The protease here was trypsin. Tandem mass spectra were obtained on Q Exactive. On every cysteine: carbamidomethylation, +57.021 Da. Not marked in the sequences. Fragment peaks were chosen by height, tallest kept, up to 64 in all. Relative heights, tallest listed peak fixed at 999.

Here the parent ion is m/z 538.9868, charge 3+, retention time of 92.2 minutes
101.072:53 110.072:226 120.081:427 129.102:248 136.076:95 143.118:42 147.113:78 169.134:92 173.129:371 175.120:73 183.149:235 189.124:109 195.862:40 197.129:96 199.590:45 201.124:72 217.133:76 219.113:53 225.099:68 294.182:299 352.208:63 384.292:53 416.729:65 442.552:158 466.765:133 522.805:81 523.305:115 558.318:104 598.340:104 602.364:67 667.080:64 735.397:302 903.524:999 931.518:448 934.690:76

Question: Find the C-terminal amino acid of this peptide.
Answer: It is alanine (A).

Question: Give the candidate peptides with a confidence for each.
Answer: TVLHFHPVIAPITVA
Match confidence: very strong, 99%

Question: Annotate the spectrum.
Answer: 110.072 H immonium | 120.081 F immonium | 169.134 int(PV-CO) | 173.129 a2 | 189.124 y2 | 197.129 int(PV) | 201.124 b2 | 217.133 b4-H2O²⁺ | 416.729 b7²⁺ | 522.805 b9²⁺ | 558.318 b10²⁺ | 598.340 b5 | 735.397 b6 | 903.524 a8 | 931.518 b8